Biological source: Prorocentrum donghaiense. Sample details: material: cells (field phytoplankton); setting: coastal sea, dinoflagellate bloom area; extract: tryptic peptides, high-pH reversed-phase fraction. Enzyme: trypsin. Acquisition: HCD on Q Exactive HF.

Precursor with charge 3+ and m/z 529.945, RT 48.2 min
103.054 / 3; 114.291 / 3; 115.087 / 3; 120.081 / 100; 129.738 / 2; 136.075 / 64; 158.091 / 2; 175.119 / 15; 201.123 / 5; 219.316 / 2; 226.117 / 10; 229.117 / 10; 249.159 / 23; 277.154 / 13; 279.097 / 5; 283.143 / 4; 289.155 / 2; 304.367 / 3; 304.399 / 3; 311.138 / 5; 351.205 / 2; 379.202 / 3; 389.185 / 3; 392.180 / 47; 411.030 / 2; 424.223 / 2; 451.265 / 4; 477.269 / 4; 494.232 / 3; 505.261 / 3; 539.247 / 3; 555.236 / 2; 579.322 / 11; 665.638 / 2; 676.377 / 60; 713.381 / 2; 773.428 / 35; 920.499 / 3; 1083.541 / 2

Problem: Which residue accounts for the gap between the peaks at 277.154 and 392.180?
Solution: Observed difference: 115.026. Matching residue: aspartate (D). Residue mass: 115.027.

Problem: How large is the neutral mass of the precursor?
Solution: First m/z − 1.00728, then × 3: 1586.813 Da.

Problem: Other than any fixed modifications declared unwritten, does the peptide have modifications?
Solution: Negative.

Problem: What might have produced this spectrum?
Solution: IYDIYFPPQYLR, 0.99

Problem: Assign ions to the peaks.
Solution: 120.081 (immonium F), 136.075 (immonium Y), 676.377 (y5), 392.180 (b3), 773.428 (y6), 249.159 (a2), 175.119 (y1), 277.154 (b2), 579.322 (y4), 229.117 (int DI), 226.117 (int PQ), 201.123 (int DI-CO), 279.097 (int YD), 311.138 (int YF), 283.143 (int YF-CO), 451.265 (y3), 477.269 (a4), 920.499 (y7), 539.247 (int DIYF), 505.261 (b4), 424.223 (int IYF), 158.091 (y1-NH3)

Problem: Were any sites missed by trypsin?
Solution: None were missed.

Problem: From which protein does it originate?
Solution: ribulose-bisphosphate carboxylase (rbcL, U3NHZ5), residues 167 to 178; the same sequence is also encoded elsewhere (other genes: 26).

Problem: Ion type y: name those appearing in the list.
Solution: y1, y3, y4, y5, y6 and y7.

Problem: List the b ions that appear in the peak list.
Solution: b2, b3 and b4.